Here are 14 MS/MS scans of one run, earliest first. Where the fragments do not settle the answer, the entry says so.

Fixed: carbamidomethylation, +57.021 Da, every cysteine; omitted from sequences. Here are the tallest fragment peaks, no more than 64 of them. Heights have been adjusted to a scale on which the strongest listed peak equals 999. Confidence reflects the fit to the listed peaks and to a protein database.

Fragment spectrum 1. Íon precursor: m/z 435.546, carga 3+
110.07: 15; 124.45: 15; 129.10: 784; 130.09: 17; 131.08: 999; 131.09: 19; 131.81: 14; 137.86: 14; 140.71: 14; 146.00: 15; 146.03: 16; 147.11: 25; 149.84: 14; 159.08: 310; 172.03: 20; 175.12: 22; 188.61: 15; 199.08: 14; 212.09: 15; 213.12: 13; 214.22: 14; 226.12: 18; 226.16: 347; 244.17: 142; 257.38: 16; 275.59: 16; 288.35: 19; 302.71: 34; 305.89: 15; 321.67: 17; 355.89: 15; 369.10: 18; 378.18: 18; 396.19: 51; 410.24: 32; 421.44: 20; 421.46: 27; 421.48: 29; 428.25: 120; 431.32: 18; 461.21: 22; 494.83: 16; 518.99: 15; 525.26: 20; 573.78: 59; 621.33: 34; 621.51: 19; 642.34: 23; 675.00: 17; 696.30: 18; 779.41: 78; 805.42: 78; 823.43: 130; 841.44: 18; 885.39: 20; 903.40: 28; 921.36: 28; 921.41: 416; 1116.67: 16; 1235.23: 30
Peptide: SAPKPQTS(ph)PSPK
Assignment confidence: 0.70
Lower-ranked matches: SAPKPQT(ph)SPSPK (0.25)
Localization is not certain.
Matched peaks, taking the likeliest candidate:
129.10 y1-H2O+
130.09 y1-NH3+
131.08 a2+
147.11 y1+
159.08 b2+
226.12 internal PQ
226.16 y2-H2O+
244.17 y2+
410.24 y4-H2O+
428.25 y4+
461.21 y8++
525.26 y9++
573.78 y10++
696.30 y6+
779.41 b8-H3PO4+
823.43 y8-H3PO4+
903.40 y8-H2O+
921.41 y8+

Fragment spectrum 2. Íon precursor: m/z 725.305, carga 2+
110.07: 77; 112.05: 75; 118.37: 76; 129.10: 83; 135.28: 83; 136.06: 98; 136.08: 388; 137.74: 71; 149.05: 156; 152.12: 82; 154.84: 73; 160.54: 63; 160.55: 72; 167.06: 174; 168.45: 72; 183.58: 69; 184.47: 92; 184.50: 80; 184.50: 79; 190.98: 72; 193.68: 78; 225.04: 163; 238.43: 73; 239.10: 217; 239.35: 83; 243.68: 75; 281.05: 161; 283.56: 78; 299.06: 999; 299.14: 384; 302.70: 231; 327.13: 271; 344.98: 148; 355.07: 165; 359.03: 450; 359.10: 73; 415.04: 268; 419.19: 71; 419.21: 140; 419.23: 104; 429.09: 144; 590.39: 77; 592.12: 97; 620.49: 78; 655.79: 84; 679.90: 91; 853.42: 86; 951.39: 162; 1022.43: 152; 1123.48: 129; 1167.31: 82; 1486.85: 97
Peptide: YYTAGSSS(ph)PTHAK
Assignment confidence: 0.30
Lower-ranked matches: YYTAGSSSPT(ph)HAK (0.15); YYTAGSS(ph)SPTHAK (0.15); YYTAGS(ph)SSPTHAK (0.10)
Localization is not certain.
Matched peaks, taking the likeliest candidate:
110.07 Imm-H
129.10 y1-H2O+
136.08 Imm-Y
299.14 a2+
327.13 b2+
853.42 y9-H3PO4+
951.39 y9+
1022.43 y10+
1123.48 y11+

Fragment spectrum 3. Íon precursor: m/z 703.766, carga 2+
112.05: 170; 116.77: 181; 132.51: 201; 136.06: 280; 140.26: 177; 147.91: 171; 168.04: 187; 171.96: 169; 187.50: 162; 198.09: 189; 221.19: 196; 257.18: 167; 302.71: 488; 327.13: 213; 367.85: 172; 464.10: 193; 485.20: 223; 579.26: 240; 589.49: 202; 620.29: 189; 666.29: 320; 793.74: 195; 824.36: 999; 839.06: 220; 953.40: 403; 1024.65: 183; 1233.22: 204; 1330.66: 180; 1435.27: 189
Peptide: T(ph)GSQEGTSMEGSR
Assignment confidence: 0.55
Lower-ranked matches: TGS(ph)QEGTSMEGSR (0.35)
Localization is not certain.
Matched peaks, taking the likeliest candidate:
485.20 b5-H3PO4+
579.26 y5+
666.29 y6+
824.36 y8+
953.40 y9+

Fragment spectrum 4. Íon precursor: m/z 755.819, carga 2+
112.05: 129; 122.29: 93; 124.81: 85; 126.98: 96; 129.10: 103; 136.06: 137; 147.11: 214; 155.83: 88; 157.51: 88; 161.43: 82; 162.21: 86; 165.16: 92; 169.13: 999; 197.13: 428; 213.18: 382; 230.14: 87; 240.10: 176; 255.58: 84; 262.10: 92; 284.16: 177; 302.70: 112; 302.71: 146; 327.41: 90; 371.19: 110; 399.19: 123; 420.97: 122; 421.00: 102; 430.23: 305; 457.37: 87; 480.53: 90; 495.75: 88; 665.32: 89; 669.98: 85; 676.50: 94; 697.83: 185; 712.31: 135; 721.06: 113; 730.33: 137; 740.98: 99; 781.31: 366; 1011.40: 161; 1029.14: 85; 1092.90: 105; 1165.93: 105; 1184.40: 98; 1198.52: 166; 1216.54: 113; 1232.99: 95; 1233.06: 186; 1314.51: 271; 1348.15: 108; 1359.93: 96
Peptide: PVSDTTEPSS(ph)PEGK
Assignment confidence: 0.80
Lower-ranked matches: PVSDTTEPS(ph)SPEGK (0.20)
Localization is not certain.
Matched peaks, taking the likeliest candidate:
129.10 y1-H2O+
147.11 y1+
169.13 a2+
197.13 b2+
284.16 b3+
371.19 a4+
399.19 b4+
430.23 y4+
712.31 b7-H2O+
730.33 b7+
781.31 y7+
1011.40 y9+
1216.54 y12-H3PO4+
1314.51 y12+

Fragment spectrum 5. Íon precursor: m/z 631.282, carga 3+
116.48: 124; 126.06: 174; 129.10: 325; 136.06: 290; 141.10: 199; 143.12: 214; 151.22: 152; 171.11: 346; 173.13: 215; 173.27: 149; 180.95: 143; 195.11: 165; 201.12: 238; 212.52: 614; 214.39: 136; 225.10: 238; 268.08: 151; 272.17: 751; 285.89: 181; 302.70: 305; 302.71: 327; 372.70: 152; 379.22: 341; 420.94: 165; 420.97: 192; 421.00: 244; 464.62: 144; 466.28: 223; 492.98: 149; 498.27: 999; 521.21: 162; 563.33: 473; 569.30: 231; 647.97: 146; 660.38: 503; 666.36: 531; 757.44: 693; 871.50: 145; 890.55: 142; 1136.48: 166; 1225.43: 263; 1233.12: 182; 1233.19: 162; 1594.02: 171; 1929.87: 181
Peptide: SHSGTS(ph)PDNTAPPPPPPR
Assignment confidence: 0.55
Lower-ranked matches: SHSGT(ph)SPDNTAPPPPPPR (0.15); SHS(ph)GTSPDNTAPPPPPPR (0.10); SHSGTSPDNT(ph)APPPPPPR (0.05)
Localization is not certain.
Matched peaks, taking the likeliest candidate:
225.10 b2+
272.17 y2+
379.22 y7++
466.28 y4+
563.33 y5+
660.38 y6+
757.44 y7+

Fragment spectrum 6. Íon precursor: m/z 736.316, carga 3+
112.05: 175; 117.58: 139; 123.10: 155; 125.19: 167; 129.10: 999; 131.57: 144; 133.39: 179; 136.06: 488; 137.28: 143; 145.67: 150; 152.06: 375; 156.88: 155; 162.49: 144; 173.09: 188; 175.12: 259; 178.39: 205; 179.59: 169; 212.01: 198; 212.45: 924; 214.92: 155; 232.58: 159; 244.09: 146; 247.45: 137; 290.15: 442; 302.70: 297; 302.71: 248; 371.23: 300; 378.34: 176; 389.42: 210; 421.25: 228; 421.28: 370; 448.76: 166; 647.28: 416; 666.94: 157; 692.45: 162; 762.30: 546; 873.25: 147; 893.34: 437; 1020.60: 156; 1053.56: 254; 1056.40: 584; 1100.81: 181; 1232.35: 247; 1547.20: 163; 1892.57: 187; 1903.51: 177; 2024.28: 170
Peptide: KLEKQN(deam)S(ph)LEYMDQNDDR
Assignment confidence: 0.70
Lower-ranked matches: KLEKQ(deam)NS(ph)LEYMDQNDDR (0.20)
Matched peaks, taking the likeliest candidate:
175.12 y1+
290.15 y2+
371.23 b3+
647.28 y5+
762.30 y6+
893.34 y7+
1053.56 b9-H3PO4+
1056.40 y8+

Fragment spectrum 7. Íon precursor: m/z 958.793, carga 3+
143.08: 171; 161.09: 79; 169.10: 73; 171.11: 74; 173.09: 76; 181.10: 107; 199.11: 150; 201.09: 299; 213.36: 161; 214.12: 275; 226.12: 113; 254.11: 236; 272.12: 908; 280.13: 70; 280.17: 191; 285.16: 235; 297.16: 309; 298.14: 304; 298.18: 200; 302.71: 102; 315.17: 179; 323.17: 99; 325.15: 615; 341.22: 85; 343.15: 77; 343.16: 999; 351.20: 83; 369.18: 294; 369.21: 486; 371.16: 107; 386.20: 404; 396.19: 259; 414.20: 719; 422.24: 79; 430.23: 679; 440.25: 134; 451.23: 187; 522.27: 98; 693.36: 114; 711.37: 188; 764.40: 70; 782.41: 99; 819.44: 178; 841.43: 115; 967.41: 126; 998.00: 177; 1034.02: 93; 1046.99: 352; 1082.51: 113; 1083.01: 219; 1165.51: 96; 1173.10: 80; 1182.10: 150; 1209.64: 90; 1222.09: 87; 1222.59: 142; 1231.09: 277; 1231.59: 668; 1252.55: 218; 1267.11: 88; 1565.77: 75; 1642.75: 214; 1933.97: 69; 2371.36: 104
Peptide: EAAAAPTVAPGPAQPGHVSPTPATTS(ph)PGEK
Assignment confidence: 0.60
Lower-ranked matches: EAAAAPTVAPGPAQPGHVSPTPAT(ph)TSPGEK (0.15); EAAAAPTVAPGPAQPGHVSPTPATT(ph)SPGEK (0.10)
Localization is not certain.
Matched peaks, taking the likeliest candidate:
143.08 internal AA
169.10 internal AP
171.11 internal VA
173.09 a2+
181.10 internal PT-H2O
199.11 internal PT
201.09 b2+
214.12 internal AAA
226.12 internal QP
254.11 b3-H2O+
272.12 b3+
280.17 internal PTV-H2O
285.16 internal AAAA
297.16 internal PAQ
298.18 internal PTV
315.17 y3-H2O+
323.17 internal APGP
325.15 b4-H2O+
343.16 b4+
369.21 internal APTV
386.20 a5+
396.19 b5-H2O+
414.20 b5+
430.23 y4+
451.23 internal PGPAQ
693.36 b8-H2O+
711.37 b8+
764.40 b9-H2O+
782.41 b9+
967.41 y9+
998.00 y21-H3PO4++
1046.99 y21++
1082.51 y22++
1083.01 y22++ isotope
1165.51 y11+
1182.10 y25-H3PO4++
1222.09 y25-H2O++
1222.59 y25-NH3++
1231.09 y25++
1231.59 y25++ isotope
1252.55 y12+
1642.75 y16+

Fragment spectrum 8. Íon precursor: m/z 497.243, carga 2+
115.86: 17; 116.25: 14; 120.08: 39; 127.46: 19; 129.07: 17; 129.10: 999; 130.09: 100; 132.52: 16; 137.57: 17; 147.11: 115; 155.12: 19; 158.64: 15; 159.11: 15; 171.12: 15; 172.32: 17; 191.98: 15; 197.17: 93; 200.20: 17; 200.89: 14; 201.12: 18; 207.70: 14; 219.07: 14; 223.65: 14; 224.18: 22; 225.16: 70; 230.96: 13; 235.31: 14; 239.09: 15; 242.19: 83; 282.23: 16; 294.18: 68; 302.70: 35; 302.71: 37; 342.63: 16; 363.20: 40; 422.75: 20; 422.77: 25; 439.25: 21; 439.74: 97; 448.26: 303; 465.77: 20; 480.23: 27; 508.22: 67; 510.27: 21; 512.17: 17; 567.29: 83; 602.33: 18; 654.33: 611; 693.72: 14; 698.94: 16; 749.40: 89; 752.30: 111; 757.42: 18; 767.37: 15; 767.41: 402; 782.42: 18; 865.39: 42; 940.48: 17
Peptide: KLSGFS(ph)FK
Assignment confidence: 0.98
Lower-ranked matches: n/a
Theoretical neutral mass: 992.4732 Da
Matched peaks:
120.08 Imm-F
129.10 y1-H2O+
130.09 y1-NH3+
147.11 y1+
201.12 internal LS
224.18 b2-H2O+
225.16 b2-NH3+
242.19 b2+
294.18 y2+
363.20 y3-H3PO4+
448.26 precursor-H3PO4++
510.27 y4-H3PO4+
567.29 y5-H3PO4+
602.33 b6-H3PO4+
654.33 y6-H3PO4+
749.40 b7-H3PO4+
752.30 y6+
767.41 y7-H3PO4+
865.39 y7+

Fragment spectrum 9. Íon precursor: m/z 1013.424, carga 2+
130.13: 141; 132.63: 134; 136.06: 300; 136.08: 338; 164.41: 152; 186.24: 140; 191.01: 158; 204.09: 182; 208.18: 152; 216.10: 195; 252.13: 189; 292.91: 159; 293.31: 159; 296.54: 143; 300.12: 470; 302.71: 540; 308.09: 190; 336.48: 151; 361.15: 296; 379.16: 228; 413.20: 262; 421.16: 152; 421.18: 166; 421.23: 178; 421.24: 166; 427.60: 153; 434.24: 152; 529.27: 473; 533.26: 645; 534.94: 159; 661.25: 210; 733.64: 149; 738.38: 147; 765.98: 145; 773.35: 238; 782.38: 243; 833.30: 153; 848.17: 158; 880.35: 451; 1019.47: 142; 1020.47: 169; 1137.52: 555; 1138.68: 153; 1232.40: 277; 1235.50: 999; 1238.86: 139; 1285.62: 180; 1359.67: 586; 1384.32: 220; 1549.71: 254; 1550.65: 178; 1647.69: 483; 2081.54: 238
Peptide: QSYPSDLPEEPSS(ph)PQER
Assignment confidence: 0.80
Lower-ranked matches: QSYPSDLPEEPS(ph)SPQER (0.10)
Localization is not certain.
Matched peaks, taking the likeliest candidate:
136.08 Imm-Y
216.10 b2+
300.12 internal PSD
361.15 b3-H2O+
379.16 b3+
413.20 internal PSDL
529.27 y4+
661.25 b6-NH3+
773.35 b7-H2O+
782.38 y7-H3PO4+
880.35 y7+
1137.52 y10-H3PO4+
1235.50 y10+
1549.71 y14-H3PO4+
1550.65 y13+
1647.69 y14+

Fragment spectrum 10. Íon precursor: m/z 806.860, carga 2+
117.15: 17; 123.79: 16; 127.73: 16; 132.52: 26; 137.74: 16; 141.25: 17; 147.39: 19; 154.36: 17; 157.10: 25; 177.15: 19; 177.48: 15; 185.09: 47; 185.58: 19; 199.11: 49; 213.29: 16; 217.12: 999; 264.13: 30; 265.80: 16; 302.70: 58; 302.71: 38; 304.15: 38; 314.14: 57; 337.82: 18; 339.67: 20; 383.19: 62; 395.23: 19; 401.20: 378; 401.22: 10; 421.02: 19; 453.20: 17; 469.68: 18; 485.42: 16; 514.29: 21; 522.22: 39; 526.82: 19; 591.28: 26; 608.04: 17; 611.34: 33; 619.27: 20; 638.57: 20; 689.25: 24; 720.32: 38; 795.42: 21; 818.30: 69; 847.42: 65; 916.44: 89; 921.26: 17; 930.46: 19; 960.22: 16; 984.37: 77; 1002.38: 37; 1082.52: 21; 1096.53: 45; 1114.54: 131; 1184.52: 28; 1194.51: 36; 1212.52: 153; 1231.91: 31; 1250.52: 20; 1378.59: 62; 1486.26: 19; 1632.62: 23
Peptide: T(ph)PSPPEEPSPLPSPT
Assignment confidence: 0.70
Lower-ranked matches: TPS(ph)PPEEPSPLPSPT (0.30)
Localization is not certain.
Matched peaks, taking the likeliest candidate:
157.10 internal PS-CO
185.09 internal PS
199.11 y2-H2O+
217.12 y2+
304.15 y3+
314.14 internal EPS
383.19 y4-H2O+
395.23 internal PSPL
401.20 y4+
453.20 internal PPEE
514.29 y5+
591.28 b6-H3PO4+
611.34 y6+
689.25 b6+
720.32 b7-H3PO4+
795.42 y8+
818.30 b7+
984.37 b9-H2O+
1002.38 b9+
1114.54 b11-H3PO4+
1184.52 a11+
1194.51 b11-H2O+
1212.52 b11+
1378.59 b13-H2O+

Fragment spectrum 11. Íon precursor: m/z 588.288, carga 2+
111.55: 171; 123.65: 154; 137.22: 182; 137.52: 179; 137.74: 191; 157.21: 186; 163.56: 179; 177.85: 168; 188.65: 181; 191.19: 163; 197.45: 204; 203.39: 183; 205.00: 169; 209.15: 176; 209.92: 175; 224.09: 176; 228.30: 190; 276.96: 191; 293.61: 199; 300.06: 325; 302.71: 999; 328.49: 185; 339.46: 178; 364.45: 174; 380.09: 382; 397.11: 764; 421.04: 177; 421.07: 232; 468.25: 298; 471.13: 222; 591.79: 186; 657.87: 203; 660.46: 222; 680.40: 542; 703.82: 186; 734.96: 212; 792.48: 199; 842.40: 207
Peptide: VPQLEIVPNS(ph)
Assignment confidence: 0.55
Lower-ranked matches: n/a
Matched peaks:
300.06 y2+
380.09 y3-NH3+
397.11 y3+
468.25 internal PQLE
680.40 b6+

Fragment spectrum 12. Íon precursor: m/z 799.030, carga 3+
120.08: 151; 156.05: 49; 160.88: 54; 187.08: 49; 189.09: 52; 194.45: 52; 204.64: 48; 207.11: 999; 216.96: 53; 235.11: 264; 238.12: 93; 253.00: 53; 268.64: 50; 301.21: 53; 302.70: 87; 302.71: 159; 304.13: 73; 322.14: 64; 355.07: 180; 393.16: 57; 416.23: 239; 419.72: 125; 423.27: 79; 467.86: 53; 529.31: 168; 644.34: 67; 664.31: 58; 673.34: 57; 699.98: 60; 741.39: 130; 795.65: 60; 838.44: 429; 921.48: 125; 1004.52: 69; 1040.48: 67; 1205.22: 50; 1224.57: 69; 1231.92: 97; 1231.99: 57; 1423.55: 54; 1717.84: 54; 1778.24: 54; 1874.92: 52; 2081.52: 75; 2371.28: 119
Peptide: SFSTGSDLGHWVTT(ph)PPDIPGSR with an M+1 precursor
Assignment confidence: 0.80
Lower-ranked matches: n/a
Matched peaks:
120.08 Imm-F
189.09 internal ST
207.11 a2+
235.11 b2+
304.13 b3-H2O+
322.14 b3+
416.23 y4+
419.72 y8++
529.31 y5+
644.34 y6+
741.39 y7+
838.44 y8+
921.48 y9-H3PO4+

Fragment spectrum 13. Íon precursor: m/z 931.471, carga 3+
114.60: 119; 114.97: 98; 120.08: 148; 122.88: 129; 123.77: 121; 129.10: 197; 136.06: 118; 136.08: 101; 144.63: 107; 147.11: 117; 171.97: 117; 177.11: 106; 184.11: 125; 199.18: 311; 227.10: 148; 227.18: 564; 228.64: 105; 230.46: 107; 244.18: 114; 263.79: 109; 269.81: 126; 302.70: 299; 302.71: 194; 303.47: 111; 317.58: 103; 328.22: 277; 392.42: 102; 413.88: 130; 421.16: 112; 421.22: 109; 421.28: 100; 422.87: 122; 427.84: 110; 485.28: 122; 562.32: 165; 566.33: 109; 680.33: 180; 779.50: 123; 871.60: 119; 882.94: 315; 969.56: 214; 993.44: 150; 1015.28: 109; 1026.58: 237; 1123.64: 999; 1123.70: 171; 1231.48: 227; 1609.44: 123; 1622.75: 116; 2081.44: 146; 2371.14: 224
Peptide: ILTPDSSFSKS(ph)PESLPGPALEDIAIK
Assignment confidence: 0.35
Lower-ranked matches: ILTPDS(ph)SFSKSPESLPGPALEDIAIK (0.05); ILTPDSSFSKSPES(ph)LPGPALEDIAIK (0.05); ILTPDSS(ph)FSKSPESLPGPALEDIAIK (0.05)
Localization is not certain.
Matched peaks, taking the likeliest candidate:
120.08 Imm-F
129.10 y1-H2O+
147.11 y1+
199.18 a2+
227.18 b2+
328.22 b3+
485.28 y9++
562.32 y11++
969.56 y9+
1026.58 y10+
1123.64 y11+

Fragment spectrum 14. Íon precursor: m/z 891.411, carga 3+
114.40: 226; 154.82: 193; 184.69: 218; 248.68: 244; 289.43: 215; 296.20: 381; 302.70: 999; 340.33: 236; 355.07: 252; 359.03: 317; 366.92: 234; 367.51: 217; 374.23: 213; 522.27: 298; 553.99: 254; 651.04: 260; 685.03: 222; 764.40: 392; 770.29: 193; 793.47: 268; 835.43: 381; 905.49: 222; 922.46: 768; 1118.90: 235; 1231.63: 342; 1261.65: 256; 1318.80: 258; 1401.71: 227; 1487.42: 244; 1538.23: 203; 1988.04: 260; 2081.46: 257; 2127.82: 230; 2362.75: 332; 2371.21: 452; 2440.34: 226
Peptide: LSLESEGAGEGAAAS(ph)PELSALEEAFR with an M+1 precursor
Assignment confidence: 0.55
Lower-ranked matches: n/a
Matched peaks:
296.20 b3-H2O+
522.27 y4+
764.40 y6+
835.43 y7+
922.46 y8+
1261.65 y11+
1401.71 y13-H3PO4+

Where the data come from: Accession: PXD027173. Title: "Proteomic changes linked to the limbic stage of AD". The sample was sourced from Homo sapiens. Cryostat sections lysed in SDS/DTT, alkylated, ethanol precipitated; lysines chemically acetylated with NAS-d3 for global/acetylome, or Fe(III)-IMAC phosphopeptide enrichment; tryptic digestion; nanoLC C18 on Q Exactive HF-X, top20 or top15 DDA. Digest: trypsin. The data were collected using HCD fragmentation.